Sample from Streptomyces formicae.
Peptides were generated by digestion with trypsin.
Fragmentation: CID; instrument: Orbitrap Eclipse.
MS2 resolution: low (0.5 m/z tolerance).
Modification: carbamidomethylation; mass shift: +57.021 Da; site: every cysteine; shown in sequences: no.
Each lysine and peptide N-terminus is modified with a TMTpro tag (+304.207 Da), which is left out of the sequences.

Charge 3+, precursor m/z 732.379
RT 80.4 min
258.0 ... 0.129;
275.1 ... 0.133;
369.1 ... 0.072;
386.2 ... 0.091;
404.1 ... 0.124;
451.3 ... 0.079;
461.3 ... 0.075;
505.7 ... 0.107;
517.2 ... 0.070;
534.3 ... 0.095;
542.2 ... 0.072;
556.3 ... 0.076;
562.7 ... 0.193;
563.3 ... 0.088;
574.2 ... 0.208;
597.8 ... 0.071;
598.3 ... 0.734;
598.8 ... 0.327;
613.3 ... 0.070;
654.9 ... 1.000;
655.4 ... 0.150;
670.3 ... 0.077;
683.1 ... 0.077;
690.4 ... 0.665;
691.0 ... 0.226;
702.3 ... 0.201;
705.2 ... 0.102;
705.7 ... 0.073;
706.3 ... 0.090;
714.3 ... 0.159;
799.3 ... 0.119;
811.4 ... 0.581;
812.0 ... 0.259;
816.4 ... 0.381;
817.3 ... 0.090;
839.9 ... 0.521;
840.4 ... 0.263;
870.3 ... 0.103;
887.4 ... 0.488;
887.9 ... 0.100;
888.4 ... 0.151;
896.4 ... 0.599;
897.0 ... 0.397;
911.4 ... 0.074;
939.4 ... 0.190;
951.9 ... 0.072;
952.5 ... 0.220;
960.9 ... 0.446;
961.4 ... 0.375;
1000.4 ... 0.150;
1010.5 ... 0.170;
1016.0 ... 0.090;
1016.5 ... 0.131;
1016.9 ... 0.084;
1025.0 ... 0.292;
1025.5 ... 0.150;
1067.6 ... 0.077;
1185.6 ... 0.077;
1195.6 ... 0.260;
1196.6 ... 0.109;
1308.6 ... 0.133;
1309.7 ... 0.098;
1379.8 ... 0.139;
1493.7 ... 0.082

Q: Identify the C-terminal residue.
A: Glutamine, written Q.

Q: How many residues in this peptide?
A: Residue count: 19.

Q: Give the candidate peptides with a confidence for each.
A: GELTSFAGGALANQGLEQQ, 99%

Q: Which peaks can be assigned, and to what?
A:
ion	m/z
y2-NH3	258.0
y2	275.1
y3-H2O	386.2
y3	404.1
b7(2+)	505.7
y4	517.2
b8(2+)	534.3
y5-H2O	556.3
b9(2+)	562.7
y5	574.2
b10(2+)	598.3
b11(2+)	654.9
b12(2+)	690.4
y6	702.3
b4	705.2
y7-NH3	799.3
b14(2+)	811.4
y7	816.4
y7+i	817.3
b15(2+)	839.9
y8-NH3	870.3
y8	887.4
b16(2+)	896.4
a6	911.4
b6	939.4
b17-H2O(2+)	951.9
b17(2+)	960.9
y9	1000.4
b7	1010.5
b18-H2O(2+)	1016.0
b18(2+)	1025.0
b8	1067.6
y12	1185.6
b10	1195.6
b10+i	1196.6
b11	1308.6
b11+i	1309.7
b12	1379.8
b13	1493.7

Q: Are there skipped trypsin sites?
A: Count: 0.

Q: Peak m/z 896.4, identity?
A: The m/z 896.4 peak is b16(2+), meaning the first 16 residues (GELTSFAGGALANQGL), charge 2+.

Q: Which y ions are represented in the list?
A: y2, y3, y4, y5, y6, y7, y8, y9 and y12.

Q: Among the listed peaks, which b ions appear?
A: b4, b6, b7, b8, b9, b10, b11, b12, b13, b14, b15, b16, b17 and b18.